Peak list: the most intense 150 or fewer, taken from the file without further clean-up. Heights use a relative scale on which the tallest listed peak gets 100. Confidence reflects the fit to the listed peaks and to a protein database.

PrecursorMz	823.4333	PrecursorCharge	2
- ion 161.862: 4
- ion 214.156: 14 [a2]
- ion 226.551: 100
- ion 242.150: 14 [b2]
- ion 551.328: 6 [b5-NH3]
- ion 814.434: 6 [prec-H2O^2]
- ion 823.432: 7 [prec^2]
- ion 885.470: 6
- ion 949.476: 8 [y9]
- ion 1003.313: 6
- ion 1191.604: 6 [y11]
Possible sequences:
- QLVNLETALNNAM[Oxidation]AK	low, 60%
Measured neutral mass: 1644.852 Da

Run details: The sample is from Fomitopsis pinicola. Proteins were subjected to digestion with trypsin. MS used: Orbitrap Exploris 480.